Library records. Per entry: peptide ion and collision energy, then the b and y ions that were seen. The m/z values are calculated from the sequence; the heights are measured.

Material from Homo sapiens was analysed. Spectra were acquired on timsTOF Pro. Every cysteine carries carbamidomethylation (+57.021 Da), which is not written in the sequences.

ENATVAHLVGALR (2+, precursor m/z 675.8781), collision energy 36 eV
315.130 12 b3+
359.240 52 y3+
416.178 47 b4+
416.262 25 y4+
515.246 41 b5+
515.330 19 y5+
586.283 26 b6+
628.414 63 y6+
765.473 100 y7+
836.510 62 y8+
935.495 56 b9+
935.578 15 y9+
1036.626 28 y10+
1107.663 5 y11+

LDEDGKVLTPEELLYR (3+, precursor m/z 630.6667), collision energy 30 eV
451.266 100 y3+
460.248 61 y7++
658.304 64 b6+
693.393 33 y5+
757.373 46 b7+
870.457 31 b8+
919.488 41 y7+
971.504 23 b9+

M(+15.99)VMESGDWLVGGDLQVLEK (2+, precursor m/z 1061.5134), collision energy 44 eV
276.155 97 y2+
389.239 100 y3+
507.194 95 b4+
766.275 77 b7+
901.499 48 y8+
958.520 48 y9+
1057.589 72 y10+
1170.673 8 y11+
1221.528 78 b11+
1356.752 70 y12+

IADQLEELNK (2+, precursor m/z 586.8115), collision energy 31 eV
261.156 23 y2+
300.155 31 b3+
374.240 35 y3+
428.214 54 b4+
503.282 36 y4+
541.298 29 b5+
632.325 42 y5+
745.409 100 y6+
799.383 36 b7+
873.468 12 y7+
988.495 70 y8+
1059.532 34 y9+

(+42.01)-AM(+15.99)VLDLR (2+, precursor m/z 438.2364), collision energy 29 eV
288.203 52 y2+
360.159 100 b3+
403.230 65 y3+
473.243 32 b4+
516.314 72 y4+
701.354 62 b6+
762.418 7 y6+

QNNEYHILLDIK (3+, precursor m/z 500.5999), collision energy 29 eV
260.197 98 y2+
357.152 42 b3+
375.224 47 y3+
426.271 56 y7++
486.194 51 b4+
488.308 97 y4+
507.803 75 y8++
572.324 77 y9++
601.392 85 y5+
620.801 55 b10++
629.346 57 y10++
649.258 26 b5+
686.367 43 y11++
714.476 53 y6+
786.317 100 b6+
851.535 66 y7+
899.401 69 b7+
1012.485 38 b8+
1014.598 39 y8+
1125.569 13 b9+